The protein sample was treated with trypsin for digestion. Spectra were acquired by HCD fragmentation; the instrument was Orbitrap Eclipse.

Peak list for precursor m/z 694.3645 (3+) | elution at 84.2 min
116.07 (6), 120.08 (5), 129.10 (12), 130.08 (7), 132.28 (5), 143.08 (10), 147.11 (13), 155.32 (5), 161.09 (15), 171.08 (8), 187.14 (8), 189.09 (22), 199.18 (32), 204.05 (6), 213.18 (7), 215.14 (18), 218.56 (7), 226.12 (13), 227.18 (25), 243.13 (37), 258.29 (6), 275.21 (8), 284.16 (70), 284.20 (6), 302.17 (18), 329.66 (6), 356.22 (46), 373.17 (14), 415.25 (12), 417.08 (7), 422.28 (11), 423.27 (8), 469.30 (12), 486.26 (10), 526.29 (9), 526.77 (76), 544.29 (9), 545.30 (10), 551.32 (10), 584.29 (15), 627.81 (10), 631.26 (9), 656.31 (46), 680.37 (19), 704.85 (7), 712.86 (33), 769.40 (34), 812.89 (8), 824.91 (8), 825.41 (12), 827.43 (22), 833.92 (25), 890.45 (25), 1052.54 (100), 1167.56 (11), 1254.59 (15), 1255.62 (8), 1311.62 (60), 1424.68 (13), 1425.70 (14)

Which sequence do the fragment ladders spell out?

Precursor: m/z 694.3645; charge: 3+; neutral mass: 2080.072 Da.

y ladder from the C-terminus, baseline water + proton = 19.018:
y1 147.11: +128.09 = K
y2 275.21: +128.10 = K
y3 422.28: +147.07 = F
y4 551.32: +129.04 = E
y5 680.37: +129.05 = E
y6 827.43: +147.06 = F
y8 1052.54: +225.11 = a gap that may be P + Q (this step gives no order)
y9 1167.56: +115.02 = D
y10 1254.59: +87.03 = S
y11 1311.62: +57.03 = G
MH+ exceeds the last y ion by 769.46, corresponding to an unread stretch

b ions read from the N-terminal end; the starting point is a proton (1.007):
b2 189.09: +188.08 = a gap that may be S + T (this step gives no order)
b3 302.17: +113.08 = L/I
b4 415.25: +113.08 = L/I
b5 544.29: +129.04 = E

Joining the ladders at b 544.29 and y 1311.62: 226.18 = perhaps L/I + L/I

Combined: {188.08}LLE{226.18}GSD{225.11}FEEFKK. These steps give only the mass of each gap. Mass does not tell L from I, so L stands for either.

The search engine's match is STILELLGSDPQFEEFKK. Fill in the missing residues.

188.08 Da is ST, whose residues add up to 188.080.
226.18 Da is LL, whose residues add up to 226.168.
225.11 Da is PQ, whose residues add up to 225.111.
Whole peptide: calculated 2080.073 Da, measured 2080.072.

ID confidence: 0.99
What each peak is:
147.11	y1
275.21	y2
422.28	y3
551.32	y4
680.37	y5
827.43	y6
1052.54	y8
526.77	y8++
1167.56	y9
584.29	y9++
1254.59	y10
627.81	y10++
1311.62	y11
656.31	y11++
1424.68	y12
712.86	y12++
769.40	y13++
833.92	y14++
890.45	y15++
189.09	b2
302.17	b3
415.25	b4
544.29	b5
129.10	y1-H2O
130.08	y1-NH3
824.91	y14-H2O++
825.41	y14-NH3++
171.08	b2-H2O
284.16	b3-H2O
526.29	b5-H2O
161.09	a2
187.14	internal-TI-CO
199.18	internal-IL-CO
215.14	internal-TI
226.12	internal-PQ
227.18	internal-IL
243.13	internal-LE
284.20	internal-LLG
356.22	internal-ILE
373.17	internal-LGSD
469.30	internal-ILEL
120.08	immonium F